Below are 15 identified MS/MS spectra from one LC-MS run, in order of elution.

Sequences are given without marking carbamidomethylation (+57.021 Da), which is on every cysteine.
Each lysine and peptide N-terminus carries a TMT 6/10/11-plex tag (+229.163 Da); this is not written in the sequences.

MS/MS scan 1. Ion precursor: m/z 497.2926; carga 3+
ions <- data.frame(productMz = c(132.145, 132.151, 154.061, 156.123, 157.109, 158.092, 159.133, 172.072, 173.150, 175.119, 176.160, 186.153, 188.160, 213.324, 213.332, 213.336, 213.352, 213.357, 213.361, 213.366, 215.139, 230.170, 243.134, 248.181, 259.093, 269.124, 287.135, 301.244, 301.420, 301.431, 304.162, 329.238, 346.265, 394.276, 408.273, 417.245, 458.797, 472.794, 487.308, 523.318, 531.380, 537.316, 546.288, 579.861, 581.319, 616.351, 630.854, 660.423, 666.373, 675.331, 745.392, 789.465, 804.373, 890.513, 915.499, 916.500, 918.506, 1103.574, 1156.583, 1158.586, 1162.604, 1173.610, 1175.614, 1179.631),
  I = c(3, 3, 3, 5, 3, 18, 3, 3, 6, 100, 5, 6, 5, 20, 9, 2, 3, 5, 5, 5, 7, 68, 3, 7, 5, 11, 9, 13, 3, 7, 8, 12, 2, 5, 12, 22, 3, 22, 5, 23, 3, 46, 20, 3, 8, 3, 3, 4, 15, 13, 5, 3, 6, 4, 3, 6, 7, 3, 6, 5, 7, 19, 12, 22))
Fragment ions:
mz,ion
175.119,y_1 +R
304.162,y_2 +E
417.245,y_3 +I
546.288,y_4 +E
675.331,y_5 +E
804.373,y_6 +E
581.319,y_7^2+ +K
329.238,b_1 +V
408.273,b_3^2+ +KE
472.794,b_4^2+ +E
537.316,b_5^2+ +E
157.109,y_1-18
158.092,y_1-17
287.135,y_2-17
301.244,a_1
215.139,internal-EI-28
243.134,internal-EI
259.093,internal-EE
487.308,internal-KE
616.351,internal-KEE
745.392,internal-KEEE
230.170,intact tag
First choice: VKEEEIER
Est. probability: 0.99
Molecular formula: C59[13C]8H114N14[15N]2O21
From protein: Homer protein homolog 1 (Homer1, Q9Z2Y3)
Location: 274-281
Measured neutral mass: 1488.856 Da

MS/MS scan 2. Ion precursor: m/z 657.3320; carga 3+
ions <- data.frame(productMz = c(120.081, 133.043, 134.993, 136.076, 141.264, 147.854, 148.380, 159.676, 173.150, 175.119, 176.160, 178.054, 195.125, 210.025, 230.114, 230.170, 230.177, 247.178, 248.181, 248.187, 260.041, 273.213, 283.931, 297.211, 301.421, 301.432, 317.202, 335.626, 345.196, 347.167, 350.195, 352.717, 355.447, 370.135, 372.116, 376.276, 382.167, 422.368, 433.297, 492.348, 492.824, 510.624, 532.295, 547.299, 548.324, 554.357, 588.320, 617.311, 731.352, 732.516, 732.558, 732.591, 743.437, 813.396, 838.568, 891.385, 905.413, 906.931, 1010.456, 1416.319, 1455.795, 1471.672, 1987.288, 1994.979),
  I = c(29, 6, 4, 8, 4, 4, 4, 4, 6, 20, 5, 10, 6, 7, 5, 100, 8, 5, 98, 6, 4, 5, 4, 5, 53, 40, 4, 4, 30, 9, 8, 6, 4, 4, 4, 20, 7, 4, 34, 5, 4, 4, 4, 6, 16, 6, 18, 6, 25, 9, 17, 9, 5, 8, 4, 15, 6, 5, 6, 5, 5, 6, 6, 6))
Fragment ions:
mz,ion
376.276,y_1 +K
433.297,y_2 +G
548.324,y_3 +D
352.717,y_4^2+ +R
813.396,y_12^2+
345.196,b_1 +D
617.311,b_4 +SQG
731.352,b_5 +N
891.385,b_6 +C
317.202,a_1
532.295,a_3
120.081,immonium F
133.043,immonium C(cam)
230.170,intact tag
First choice: DSQGNCFIDRDGK
Est. probability: 0.99
Molecular formula: C76[13C]8H134N22[15N]2O28S
From protein: BTB/POZ domain-containing protein KCTD21 (Kctd21, Q3URF8)
Location: 42-54
Measured neutral mass: 1968.974 Da

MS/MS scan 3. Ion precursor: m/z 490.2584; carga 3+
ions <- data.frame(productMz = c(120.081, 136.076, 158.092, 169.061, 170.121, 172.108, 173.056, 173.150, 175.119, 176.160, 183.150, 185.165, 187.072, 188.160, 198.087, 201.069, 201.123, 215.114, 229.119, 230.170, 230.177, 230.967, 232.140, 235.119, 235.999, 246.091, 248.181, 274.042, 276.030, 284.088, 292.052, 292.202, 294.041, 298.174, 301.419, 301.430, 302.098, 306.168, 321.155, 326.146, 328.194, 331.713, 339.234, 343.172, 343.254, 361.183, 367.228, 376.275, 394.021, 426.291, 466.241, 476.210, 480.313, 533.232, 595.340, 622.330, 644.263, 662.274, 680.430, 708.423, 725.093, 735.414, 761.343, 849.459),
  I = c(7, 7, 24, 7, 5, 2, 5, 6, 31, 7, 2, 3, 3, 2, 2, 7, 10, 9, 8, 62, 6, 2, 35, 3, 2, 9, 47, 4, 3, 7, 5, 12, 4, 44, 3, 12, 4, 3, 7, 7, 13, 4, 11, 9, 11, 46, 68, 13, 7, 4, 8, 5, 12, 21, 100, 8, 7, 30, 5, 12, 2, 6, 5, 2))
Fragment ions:
mz,ion
175.119,y_1 +R
232.140,y_2 +G
361.183,y_3 +E
476.210,y_4 +D
533.232,y_5 +G
662.274,y_6 +E
761.343,y_7 +V
367.228,b_1 +H
480.313,b_2 +I
595.340,b_3 +D
298.174,b_3^2+
708.423,b_4 +L
158.092,y_1-17
215.114,y_2-17
343.172,y_3-18
644.263,y_6-18
339.234,a_1
680.430,a_4
169.061,internal-EG-18
173.056,internal-GD
187.072,internal-EG
201.123,internal-ID-28
229.119,internal-ID
284.088,internal-EGD-18
302.098,internal-EGD
230.170,intact tag
First choice: HIDLVEGDEGR
Est. probability: 0.99
Molecular formula: C59[13C]4H102N17[15N]O22
From protein: Hexokinase-1 (Hk1, P17710)
Location: 300-310
Measured neutral mass: 1467.753 Da

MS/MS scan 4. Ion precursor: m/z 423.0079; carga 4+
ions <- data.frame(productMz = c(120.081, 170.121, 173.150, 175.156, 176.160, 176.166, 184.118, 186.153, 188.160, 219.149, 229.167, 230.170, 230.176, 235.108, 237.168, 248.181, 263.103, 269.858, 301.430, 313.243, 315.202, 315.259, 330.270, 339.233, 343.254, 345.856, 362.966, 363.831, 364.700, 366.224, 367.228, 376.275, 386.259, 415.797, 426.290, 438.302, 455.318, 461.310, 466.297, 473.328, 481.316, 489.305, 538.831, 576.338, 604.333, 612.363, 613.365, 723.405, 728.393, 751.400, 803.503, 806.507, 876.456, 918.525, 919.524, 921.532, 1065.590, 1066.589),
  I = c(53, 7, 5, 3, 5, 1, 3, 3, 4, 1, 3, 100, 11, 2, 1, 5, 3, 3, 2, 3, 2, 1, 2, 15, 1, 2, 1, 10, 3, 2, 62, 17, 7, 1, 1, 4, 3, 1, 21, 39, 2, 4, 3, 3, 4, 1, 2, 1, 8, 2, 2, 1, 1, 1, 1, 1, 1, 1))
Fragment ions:
mz,ion
376.275,y_1 +K
473.328,y_2 +P
237.168,y_2^2+
415.797,y_3^2+ +K
481.316,y_4^2+ +M
538.831,y_5^2+ +D
612.363,y_6^2+ +F
367.228,b_1 +H
184.118,b_1^2+
466.297,b_2 +V
613.365,b_3 +F
728.393,b_4 +D
364.700,b_4^2+
455.318,y_2-18
339.233,a_1
438.302,a_2
235.108,internal-FD-28
263.103,internal-FD
461.310,internal-MK-28
489.305,internal-MK
604.333,internal-DMK
751.400,internal-FDMK
120.081,immonium F
230.170,intact tag
First choice: HVFDMKPK
Est. probability: 0.99
Molecular formula: C70[13C]12H132N15[15N]3O17S
From protein: GTP-binding protein 4 (Gtpbp4, Q99ME9)
Location: 612-619
Measured neutral mass: 1688.002 Da

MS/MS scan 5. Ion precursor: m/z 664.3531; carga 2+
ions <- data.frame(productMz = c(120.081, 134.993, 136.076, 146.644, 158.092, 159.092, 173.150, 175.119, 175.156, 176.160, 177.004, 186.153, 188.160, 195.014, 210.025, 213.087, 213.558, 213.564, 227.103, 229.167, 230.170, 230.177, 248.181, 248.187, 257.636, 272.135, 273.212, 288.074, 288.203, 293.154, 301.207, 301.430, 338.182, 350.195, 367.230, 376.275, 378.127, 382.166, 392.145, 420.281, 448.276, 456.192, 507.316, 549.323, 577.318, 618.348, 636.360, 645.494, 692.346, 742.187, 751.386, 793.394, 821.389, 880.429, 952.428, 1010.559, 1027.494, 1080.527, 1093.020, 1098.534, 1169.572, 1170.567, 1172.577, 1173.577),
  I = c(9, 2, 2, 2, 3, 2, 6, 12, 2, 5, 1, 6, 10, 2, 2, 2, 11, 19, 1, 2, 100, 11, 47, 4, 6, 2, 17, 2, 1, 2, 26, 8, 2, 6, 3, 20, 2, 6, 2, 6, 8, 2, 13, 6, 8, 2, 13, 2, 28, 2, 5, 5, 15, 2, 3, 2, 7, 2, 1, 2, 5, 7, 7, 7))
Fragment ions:
mz,ion
376.275,y_1 +K
507.316,y_2 +M
636.360,y_3 +E
751.386,y_4 +D
880.429,y_5 +E
1027.494,y_6 +F
301.207,b_1 +A
448.276,b_2 +F
577.318,b_3 +E
692.346,b_4 +D
821.389,b_5 +E
952.428,b_6 +M
618.348,y_3-18
273.212,a_1
420.281,a_2
549.323,a_3
793.394,a_5
392.145,internal-FED
120.081,immonium F
230.170,intact tag
First choice: AFEDEMK
Est. probability: 0.99
Molecular formula: C53[13C]8H96N10[15N]2O18S
From protein: eIF5-mimic protein 1 (Bzw2, Q91VK1)
Location: 128-134
Measured neutral mass: 1326.692 Da

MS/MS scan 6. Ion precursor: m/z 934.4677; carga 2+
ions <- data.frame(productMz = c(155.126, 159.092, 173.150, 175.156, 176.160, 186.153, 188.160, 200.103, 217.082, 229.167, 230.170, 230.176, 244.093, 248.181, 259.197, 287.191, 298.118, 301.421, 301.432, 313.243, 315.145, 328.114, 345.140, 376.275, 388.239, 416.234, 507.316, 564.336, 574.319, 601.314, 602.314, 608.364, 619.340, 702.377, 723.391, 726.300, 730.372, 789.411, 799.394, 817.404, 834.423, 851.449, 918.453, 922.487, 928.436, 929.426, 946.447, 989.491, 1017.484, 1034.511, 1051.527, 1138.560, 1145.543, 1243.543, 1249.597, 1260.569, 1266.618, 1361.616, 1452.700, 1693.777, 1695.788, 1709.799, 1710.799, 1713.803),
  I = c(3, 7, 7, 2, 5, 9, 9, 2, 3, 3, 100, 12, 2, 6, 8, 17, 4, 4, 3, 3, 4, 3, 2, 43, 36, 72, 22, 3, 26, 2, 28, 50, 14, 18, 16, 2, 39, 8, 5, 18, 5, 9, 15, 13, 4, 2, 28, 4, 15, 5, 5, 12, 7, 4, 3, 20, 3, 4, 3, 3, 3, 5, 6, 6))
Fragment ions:
mz,ion
376.275,y_1 +K
507.316,y_2 +M
608.364,y_3 +T
723.391,y_4 +D
851.449,y_5 +Q
922.487,y_6 +A
1051.527,y_7 +E
1138.560,y_8 +S
1266.618,y_9 +Q
1452.700,y_10 +W
287.191,b_1 +G
416.234,b_2 +E
602.314,b_3 +W
730.372,b_4 +Q
817.404,b_5 +S
946.447,b_6 +E
1017.484,b_7 +A
1145.543,b_8 +Q
1260.569,b_9 +D
1361.616,b_10 +T
834.423,y_5-17
1034.511,y_7-17
1249.597,y_9-17
799.394,b_5-18
928.436,b_6-18
929.426,b_6-17
1243.543,b_9-17
259.197,a_1
388.239,a_2
574.319,a_3
702.377,a_4
789.411,a_5
918.453,a_6
989.491,a_7
200.103,internal-AQ
217.082,internal-SE
244.093,internal-QD
315.145,internal-WQ
345.140,internal-QSE
159.092,immonium W
230.170,intact tag
First choice: GEWQSEAQDTMK
Est. probability: 0.99
Molecular formula: C74[13C]8H128N18[15N]2O27S
From protein: Gamma-aminobutyric acid type B receptor subunit 1 (Gabbr1, Q9WV18)
Location: 863-874
Measured neutral mass: 1866.921 Da

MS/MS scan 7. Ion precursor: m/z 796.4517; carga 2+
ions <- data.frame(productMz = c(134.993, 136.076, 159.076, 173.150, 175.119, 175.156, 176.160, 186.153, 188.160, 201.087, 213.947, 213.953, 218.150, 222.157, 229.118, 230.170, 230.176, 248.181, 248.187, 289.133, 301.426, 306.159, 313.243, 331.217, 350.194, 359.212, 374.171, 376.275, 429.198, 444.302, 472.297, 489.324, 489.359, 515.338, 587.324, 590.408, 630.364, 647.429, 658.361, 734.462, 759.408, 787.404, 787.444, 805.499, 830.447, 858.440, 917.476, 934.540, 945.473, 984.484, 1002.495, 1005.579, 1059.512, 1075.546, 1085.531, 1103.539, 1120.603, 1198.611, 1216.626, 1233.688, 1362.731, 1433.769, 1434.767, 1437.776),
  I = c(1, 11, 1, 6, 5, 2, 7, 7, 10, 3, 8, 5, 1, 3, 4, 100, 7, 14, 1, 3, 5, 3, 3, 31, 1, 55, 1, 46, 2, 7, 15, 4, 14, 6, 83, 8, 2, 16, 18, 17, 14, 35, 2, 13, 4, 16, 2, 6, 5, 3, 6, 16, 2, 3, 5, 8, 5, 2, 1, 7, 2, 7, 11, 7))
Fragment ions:
mz,ion
376.275,y_1 +K
489.359,y_2 +L
590.408,y_3 +T
647.429,y_4 +G
734.462,y_5 +S
805.499,y_6 +A
934.540,y_7 +E
1005.579,y_8 +A
1120.603,y_9 +D
1233.688,y_10 +L
359.212,b_1 +E
472.297,b_2 +L
587.324,b_3 +D
658.361,b_4 +A
787.404,b_5 +E
858.440,b_6 +A
945.473,b_7 +S
1002.495,b_8 +G
1103.539,b_9 +T
1216.626,b_10 +L
984.484,b_8-18
1085.531,b_9-18
1198.611,b_10-18
331.217,a_1
444.302,a_2
630.364,a_4
759.408,a_5
830.447,a_6
917.476,a_7
1075.546,a_9
787.444,parent-18^2+
159.076,internal-AS
201.087,internal-AE
229.118,internal-LD
429.198,internal-LDAE
230.170,intact tag
First choice: ELDAEASGTLK
Est. probability: 0.99
Molecular formula: C63[13C]8H120N14[15N]2O24
From protein: Protein unc-13 homolog A (Unc13a, Q4KUS2)
Location: 1286-1296
Measured neutral mass: 1590.889 Da

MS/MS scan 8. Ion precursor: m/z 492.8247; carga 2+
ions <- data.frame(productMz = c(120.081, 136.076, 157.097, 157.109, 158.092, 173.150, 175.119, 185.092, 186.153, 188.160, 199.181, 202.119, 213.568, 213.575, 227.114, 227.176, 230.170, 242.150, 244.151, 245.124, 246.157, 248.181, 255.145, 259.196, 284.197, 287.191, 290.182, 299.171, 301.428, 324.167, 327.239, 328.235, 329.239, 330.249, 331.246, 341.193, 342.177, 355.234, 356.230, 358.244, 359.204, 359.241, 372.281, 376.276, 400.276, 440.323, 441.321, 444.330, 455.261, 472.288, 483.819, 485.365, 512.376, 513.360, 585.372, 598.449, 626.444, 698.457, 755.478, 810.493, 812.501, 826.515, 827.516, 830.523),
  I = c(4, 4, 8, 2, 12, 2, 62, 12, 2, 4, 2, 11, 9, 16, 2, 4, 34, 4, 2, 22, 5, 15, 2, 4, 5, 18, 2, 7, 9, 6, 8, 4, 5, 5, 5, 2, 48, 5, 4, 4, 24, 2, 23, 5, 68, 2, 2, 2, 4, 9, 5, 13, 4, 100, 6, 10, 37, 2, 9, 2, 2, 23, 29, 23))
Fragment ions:
mz,ion
175.119,y_1 +R
359.204,y_3 +PS
472.288,y_4 +L
585.372,y_5 +L
698.457,y_6 +L
287.191,b_1 +G
400.276,b_2 +L
513.360,b_3 +L
626.444,b_4 +L
157.109,y_1-18
158.092,y_1-17
245.124,y_2-17
341.193,y_3-18
342.177,y_3-17
455.261,y_4-17
259.196,a_1
372.281,a_2
485.365,a_3
598.449,a_4
483.819,parent-18^2+
157.097,internal-PS-28
185.092,internal-PS
199.181,internal-LL-28
227.176,internal-LL
230.170,intact tag
First choice: GLLLPSR
Est. probability: 0.98
Molecular formula: C42[13C]4H82N11[15N]O11
Measured neutral mass: 983.635 Da

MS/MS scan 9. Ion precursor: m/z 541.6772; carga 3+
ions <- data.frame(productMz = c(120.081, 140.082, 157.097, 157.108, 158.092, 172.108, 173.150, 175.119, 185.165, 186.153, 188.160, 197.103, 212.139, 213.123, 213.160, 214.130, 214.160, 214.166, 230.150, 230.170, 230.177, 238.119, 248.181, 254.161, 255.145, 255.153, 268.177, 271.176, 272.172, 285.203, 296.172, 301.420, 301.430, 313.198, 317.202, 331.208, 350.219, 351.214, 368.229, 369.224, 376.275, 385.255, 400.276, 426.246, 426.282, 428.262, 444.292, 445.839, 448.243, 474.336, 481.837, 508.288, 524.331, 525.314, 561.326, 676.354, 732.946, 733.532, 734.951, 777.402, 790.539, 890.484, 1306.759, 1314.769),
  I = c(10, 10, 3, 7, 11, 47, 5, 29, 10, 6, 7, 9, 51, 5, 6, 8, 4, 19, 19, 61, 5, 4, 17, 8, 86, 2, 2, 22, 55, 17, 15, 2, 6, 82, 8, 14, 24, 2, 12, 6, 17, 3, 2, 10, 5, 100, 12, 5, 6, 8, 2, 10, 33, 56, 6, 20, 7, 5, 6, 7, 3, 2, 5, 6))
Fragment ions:
mz,ion
376.275,y_1 +K
733.532,y_2 +K
474.336,y_4^2+ +TI
317.202,b_1 +S
448.243,b_2 +M
561.326,b_3 +L
676.354,b_4 +D
777.402,b_5 +T
890.484,b_6 +I
230.170,intact tag
First choice: SMLDTIKK
Est. probability: 0.90
Molecular formula: C64[13C]12H134N13[15N]3O19S
From protein: Glutamate receptor ionotropic, delta-1 (Grid1, Q61627)
Location: 364-371
Measured neutral mass: 1622.010 Da

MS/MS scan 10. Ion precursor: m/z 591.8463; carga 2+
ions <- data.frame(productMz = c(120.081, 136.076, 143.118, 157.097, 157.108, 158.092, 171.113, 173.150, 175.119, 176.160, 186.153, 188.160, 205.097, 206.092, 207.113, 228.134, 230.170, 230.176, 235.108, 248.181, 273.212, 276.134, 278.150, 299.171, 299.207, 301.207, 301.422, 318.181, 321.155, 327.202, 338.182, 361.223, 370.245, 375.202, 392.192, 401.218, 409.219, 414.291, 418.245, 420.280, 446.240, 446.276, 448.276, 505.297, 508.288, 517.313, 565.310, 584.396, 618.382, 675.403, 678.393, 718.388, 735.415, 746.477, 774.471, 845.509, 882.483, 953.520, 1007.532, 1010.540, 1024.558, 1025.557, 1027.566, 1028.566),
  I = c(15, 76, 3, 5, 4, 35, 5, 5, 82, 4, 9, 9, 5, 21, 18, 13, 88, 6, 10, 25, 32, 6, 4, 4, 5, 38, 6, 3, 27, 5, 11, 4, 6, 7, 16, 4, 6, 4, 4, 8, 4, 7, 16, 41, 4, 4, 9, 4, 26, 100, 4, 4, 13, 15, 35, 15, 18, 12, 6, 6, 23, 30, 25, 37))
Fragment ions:
mz,ion
175.119,y_1 +R
338.182,y_2 +Y
409.219,y_3 +A
508.288,y_4 +V
565.310,y_5 +G
678.393,y_6 +L
735.415,y_7 +G
882.483,y_8 +F
301.207,b_1 +A
448.276,b_2 +F
505.297,b_3 +G
618.382,b_4 +L
675.403,b_5 +G
774.471,b_6 +V
845.509,b_7 +A
157.108,y_1-18
158.092,y_1-17
321.155,y_2-17
392.192,y_3-17
718.388,y_7-17
273.212,a_1
420.280,a_2
746.477,a_6
143.118,internal-GL-28
157.097,internal-GV
171.113,internal-GL
205.097,internal-FG
207.113,internal-AY-28
228.134,internal-GLG
235.108,internal-AY
318.181,internal-FGL
327.202,internal-GLGV
375.202,internal-FGLG
120.081,immonium F
136.076,immonium Y
230.170,intact tag
First choice: AFGLGVAYR
Est. probability: 0.99
Molecular formula: C53[13C]4H88N13[15N]O13
From protein: Fibronectin type III and SPRY domain-containing protein 1 (Fsd1, Q7TPM6)
Location: 368-376
Measured neutral mass: 1181.678 Da

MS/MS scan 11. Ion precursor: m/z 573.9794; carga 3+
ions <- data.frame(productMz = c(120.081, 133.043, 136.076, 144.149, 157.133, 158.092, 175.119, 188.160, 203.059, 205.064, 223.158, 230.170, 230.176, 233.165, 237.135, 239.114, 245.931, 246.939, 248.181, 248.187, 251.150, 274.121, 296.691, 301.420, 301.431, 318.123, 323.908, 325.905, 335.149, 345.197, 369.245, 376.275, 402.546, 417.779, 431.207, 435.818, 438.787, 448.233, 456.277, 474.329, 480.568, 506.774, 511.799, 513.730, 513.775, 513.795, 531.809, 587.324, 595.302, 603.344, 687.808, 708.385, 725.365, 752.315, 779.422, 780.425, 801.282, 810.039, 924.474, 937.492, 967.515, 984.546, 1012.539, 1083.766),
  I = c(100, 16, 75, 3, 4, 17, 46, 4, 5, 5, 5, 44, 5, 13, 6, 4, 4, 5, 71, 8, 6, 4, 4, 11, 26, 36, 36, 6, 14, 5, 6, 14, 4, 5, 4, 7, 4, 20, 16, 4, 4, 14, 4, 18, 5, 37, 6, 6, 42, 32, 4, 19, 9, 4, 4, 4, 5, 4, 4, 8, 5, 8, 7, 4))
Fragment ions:
mz,ion
175.119,y_1 +R
335.149,y_2 +C
448.233,y_3 +L
595.302,y_4 +F
708.385,y_5 +L
779.422,y_6 +A
937.492,y_8 +GT
1012.539,b_7
506.774,b_7^2+
158.092,y_1-17
318.123,y_2-17
431.207,y_3-17
456.277,b_2-17
603.344,b_3-17
924.474,b_6-17
984.546,a_7
274.121,internal-LC
120.081,immonium F
133.043,immonium C(cam)
136.076,immonium Y
230.170,intact tag
First choice: RSFYGTALFLCR
Est. probability: 0.99
Molecular formula: C76[13C]4H123N20[15N]O19S
From protein: Fatty acid synthase (Fasn, P19096)
Location: 1387-1398
Measured neutral mass: 1718.916 Da

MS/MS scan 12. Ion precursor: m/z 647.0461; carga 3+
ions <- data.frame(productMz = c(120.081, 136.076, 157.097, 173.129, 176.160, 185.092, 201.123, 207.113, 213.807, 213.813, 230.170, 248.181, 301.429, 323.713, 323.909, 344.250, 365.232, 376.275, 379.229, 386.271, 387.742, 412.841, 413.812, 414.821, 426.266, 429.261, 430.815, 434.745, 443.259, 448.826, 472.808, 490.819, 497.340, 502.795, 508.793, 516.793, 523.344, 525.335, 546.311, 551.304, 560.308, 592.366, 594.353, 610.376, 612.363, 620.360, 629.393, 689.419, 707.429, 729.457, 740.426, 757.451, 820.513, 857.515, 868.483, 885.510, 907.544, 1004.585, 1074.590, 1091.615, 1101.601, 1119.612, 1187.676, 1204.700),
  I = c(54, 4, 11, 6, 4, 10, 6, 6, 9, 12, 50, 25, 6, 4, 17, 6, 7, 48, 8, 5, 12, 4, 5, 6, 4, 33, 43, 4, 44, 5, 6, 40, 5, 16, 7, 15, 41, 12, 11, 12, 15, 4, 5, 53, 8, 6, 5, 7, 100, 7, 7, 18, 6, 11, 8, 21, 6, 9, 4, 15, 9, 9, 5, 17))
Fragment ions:
mz,ion
376.275,y_1 +K
523.344,y_2 +F
610.376,y_3 +S
707.429,y_4 +P
820.513,y_5 +L
907.544,y_6 +S
386.271,b_1 +R
629.393,b_4 +GVS
757.451,b_5 +Q
379.229,b_5^2+
885.510,b_6 +Q
443.259,b_6^2+
516.793,b_7^2+ +F
1119.612,b_8 +S
560.308,b_8^2+
592.366,y_3-18
689.419,y_4-18
426.266,b_2-17
525.335,b_3-17
612.363,b_4-17
740.426,b_5-17
868.483,b_6-17
434.745,b_6-17^2+
1101.601,b_8-18
551.304,b_8-18^2+
729.457,a_5
857.515,a_6
1091.615,a_8
157.097,internal-GV
173.129,internal-SL-28
185.092,internal-PS
201.123,internal-SL
120.081,immonium F
230.170,intact tag
First choice: RGVSQQFSLPSFK
Est. probability: 0.99
Molecular formula: C83[13C]8H145N21[15N]2O23
From protein: E3 ubiquitin-protein ligase MGRN1 (Mgrn1, Q9D074)
Location: 165-177
Measured neutral mass: 1938.116 Da

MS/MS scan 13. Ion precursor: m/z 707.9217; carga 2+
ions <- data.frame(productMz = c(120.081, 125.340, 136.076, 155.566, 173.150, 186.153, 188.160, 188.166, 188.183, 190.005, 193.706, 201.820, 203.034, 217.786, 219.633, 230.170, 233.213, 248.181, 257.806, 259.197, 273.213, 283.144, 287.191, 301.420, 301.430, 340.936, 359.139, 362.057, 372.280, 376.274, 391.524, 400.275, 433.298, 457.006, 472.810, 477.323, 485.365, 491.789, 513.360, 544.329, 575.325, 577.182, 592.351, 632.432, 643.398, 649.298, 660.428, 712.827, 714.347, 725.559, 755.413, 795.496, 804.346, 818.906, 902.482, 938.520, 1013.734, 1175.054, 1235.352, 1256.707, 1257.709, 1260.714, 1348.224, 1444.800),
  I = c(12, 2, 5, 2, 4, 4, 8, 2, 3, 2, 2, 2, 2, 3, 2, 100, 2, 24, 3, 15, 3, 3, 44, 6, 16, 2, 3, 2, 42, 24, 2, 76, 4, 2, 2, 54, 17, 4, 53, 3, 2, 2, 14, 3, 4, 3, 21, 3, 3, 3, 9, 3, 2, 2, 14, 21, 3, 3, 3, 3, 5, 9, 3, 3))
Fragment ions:
mz,ion
376.274,y_1 +K
477.323,y_2 +T
592.351,y_3 +D
755.413,y_4 +Y
902.482,y_5 +F
287.191,b_1 +G
400.275,b_2 +L
513.360,b_3 +I
660.428,b_4 +F
938.520,b_6 +YD
575.325,y_3-17
259.197,a_1
372.280,a_2
485.365,a_3
632.432,a_4
120.081,immonium F
136.076,immonium Y
230.170,intact tag
First choice: GLIFYDTK
Est. probability: 0.99
Molecular formula: C62[13C]8H109N11[15N]2O17
From protein: HECT domain E3 ubiquitin protein ligase 4 (Hectd4, E9Q2E4)
Location: 3979-3986
Measured neutral mass: 1413.829 Da

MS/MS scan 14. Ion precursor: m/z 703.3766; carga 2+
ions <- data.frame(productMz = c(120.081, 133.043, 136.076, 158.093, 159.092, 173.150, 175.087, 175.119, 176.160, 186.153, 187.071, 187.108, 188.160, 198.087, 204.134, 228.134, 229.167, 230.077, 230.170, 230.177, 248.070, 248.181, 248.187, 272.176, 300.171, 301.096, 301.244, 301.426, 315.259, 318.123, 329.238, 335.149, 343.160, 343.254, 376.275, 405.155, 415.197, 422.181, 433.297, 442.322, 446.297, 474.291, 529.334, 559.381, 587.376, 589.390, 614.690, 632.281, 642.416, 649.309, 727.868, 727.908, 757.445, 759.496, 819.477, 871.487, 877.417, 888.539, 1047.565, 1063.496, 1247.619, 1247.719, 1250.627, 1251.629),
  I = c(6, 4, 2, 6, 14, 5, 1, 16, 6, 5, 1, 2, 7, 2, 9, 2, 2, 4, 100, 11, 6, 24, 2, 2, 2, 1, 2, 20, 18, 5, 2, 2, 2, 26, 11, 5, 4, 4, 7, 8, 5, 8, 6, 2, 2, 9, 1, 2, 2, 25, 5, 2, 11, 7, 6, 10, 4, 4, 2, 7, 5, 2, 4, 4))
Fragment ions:
mz,ion
175.119,y_1 +R
335.149,y_2 +C
422.181,y_3 +S
649.309,y_5 +NL
877.417,y_7 +LD
1063.496,y_8 +W
343.254,b_1 +I
529.334,b_2 +W
642.416,b_3 +L
757.445,b_4 +D
871.487,b_5 +N
158.093,y_1-17
318.123,y_2-17
405.155,y_3-17
632.281,y_5-17
315.259,a_1
343.160,internal-LDN
415.197,internal-WLD
133.043,immonium C(cam)
159.092,immonium W
230.170,intact tag
First choice: IWLDNLSCR
Est. probability: 0.99
Molecular formula: C59[13C]4H101N16[15N]O17S
From protein: Lysyl oxidase homolog 3 (Loxl3, Q9Z175)
Location: 108-116
Measured neutral mass: 1404.739 Da

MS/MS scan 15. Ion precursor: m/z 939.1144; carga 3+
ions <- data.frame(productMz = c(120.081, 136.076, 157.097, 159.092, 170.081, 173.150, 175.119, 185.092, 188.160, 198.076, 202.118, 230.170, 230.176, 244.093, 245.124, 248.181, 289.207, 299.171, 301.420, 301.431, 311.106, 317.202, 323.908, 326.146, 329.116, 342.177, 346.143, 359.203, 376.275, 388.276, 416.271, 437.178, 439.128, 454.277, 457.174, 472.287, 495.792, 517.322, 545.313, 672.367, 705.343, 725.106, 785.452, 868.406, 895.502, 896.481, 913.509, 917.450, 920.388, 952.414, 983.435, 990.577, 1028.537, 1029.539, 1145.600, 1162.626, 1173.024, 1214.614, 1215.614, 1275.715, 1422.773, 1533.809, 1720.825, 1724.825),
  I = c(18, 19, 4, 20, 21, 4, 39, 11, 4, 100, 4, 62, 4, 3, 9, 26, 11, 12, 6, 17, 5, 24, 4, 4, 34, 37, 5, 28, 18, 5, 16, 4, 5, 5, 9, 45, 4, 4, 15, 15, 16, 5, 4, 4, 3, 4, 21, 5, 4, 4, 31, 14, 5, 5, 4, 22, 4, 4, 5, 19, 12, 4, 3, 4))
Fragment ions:
mz,ion
175.119,y_1 +R
359.203,y_3 +PS
472.287,y_4 +L
672.367,y_6 +AE
785.452,y_7 +I
913.509,y_8 +Q
1028.537,y_9 +D
1214.614,y_10 +W
317.202,b_1 +S
416.271,b_2 +V
545.313,b_3 +E
705.343,b_4 +C
868.406,b_5 +Y
983.435,b_6 +D
245.124,y_2-17
342.177,y_3-17
454.277,y_4-18
895.502,y_8-18
896.481,y_8-17
289.207,a_1
388.276,a_2
517.322,a_3
157.097,internal-PS-28
185.092,internal-PS
244.093,internal-DQ
439.128,internal-CYD
120.081,immonium F
136.076,immonium Y
159.092,immonium W
230.170,intact tag
1029.539,y_9 isotope
1215.614,y_10 isotope
First choice: SVECYDFEEGRWDQIAELPSR
Est. probability: 0.99
Molecular formula: C120[13C]4H184N31[15N]O41S
From protein: Kelch-like protein 3 (Klhl3, E0CZ16)
Location: 316-336
Measured neutral mass: 2814.321 Da

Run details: Species of origin: Mus musculus. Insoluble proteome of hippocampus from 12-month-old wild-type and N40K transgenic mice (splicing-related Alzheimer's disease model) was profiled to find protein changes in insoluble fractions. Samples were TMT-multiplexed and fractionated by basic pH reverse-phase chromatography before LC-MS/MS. Sample conditions: run type: fraction series; material: hippocampus; time: 12 months of age; extract: RIPA-insoluble fraction (8 M urea, 2% SDS); tmt mix: wild type and N40K transgenic; fraction: 30. Digestion of the proteins employed trypsin. Spectra were acquired by HCD fragmentation; the instrument was Q Exactive HF.